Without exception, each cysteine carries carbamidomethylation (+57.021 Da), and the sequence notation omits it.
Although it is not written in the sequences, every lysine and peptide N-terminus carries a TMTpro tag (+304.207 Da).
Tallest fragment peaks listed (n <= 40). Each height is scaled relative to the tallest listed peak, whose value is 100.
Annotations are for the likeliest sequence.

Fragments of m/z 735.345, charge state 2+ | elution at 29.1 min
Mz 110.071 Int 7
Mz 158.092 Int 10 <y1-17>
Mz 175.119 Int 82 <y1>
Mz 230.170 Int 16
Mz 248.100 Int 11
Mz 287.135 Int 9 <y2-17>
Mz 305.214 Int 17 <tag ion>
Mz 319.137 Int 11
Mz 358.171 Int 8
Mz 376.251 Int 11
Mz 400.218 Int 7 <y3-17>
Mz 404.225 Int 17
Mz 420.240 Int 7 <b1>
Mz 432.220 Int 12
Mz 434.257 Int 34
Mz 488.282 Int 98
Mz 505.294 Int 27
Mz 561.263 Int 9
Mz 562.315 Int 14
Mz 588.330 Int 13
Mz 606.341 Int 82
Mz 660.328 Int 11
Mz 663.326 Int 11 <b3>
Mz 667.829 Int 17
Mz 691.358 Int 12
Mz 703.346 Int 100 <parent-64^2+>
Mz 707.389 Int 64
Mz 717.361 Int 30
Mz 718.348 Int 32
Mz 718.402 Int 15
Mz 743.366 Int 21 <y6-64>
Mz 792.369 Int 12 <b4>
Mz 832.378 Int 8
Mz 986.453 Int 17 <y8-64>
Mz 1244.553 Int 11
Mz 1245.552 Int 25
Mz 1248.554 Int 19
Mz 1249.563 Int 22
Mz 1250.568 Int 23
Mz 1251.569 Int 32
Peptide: DQDEM(+15.99)NLER
Estimated probability: 90%
Next best: none found
Mods: oxidation on M5
Molecular formula: C52[13C]7H97N15[15N]2O24S
Bonds covered: 4 of 8
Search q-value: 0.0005
Taxon: Homo sapiens
Measured neutral mass: 1468.675 Da
Residues the ladder does not order: Q2-D3, M5-E8

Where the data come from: The sample was prepared from Homo sapiens. Protease used: trypsin. Instrument: Orbitrap Exploris 480 (fragmentation by HCD).